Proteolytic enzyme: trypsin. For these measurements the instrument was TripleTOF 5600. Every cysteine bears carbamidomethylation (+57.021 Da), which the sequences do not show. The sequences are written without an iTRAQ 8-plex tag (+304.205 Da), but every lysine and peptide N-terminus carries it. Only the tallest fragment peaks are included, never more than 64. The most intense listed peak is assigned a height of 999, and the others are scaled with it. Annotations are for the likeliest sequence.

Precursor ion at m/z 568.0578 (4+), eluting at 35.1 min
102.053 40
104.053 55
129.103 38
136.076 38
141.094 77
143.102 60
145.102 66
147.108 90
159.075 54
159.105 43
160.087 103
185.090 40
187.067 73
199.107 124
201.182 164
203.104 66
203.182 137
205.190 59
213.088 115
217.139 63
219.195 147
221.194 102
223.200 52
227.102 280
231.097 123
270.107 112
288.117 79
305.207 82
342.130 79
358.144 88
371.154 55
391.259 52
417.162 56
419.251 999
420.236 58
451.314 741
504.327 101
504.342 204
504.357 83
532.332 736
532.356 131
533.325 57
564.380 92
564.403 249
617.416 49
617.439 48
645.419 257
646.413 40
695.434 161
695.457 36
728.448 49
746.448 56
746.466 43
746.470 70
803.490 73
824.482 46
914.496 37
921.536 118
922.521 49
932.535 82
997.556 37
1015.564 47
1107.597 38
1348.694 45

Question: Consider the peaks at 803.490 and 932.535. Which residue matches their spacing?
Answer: The gap amounts to 129.045; the matching residue is glutamate (E) at residue mass 129.043.

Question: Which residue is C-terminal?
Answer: Lysine, symbol K.

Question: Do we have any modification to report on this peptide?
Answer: No modifications to list.

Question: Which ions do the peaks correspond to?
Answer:
y1 451.31
y2 564.40
y3 695.43
y4 824.48
y5 921.54
y7 1107.60
b1 419.25
b2 532.33
b3 645.42
b4 746.47
b5 803.49
b6 932.54
b10 1348.69
b4-H2O 728.45
b7-H2O 1015.56
a1 391.26
a2 504.34
a3 617.44
internal TG 159.08
internal DP-CO 185.09
internal PE-CO 199.11
internal DP 213.09
internal PE 227.10
internal ET 231.10
internal TGE-H2O 270.11
internal TGE 288.12
internal DPE 342.13
internal PEM 358.14
internal GETE 417.16
imm(E) 102.05
imm(M) 104.05

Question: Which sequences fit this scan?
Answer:
1. NLLTGETEADPEMIK (prob. 0.99)

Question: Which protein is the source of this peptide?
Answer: Putative lipid scramblase CLPTM1 (Clptm1, Q8VBZ3), residues 210 to 224.

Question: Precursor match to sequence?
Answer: Referenced to the computed m/z of 568.0606, the error is -4.9 ppm.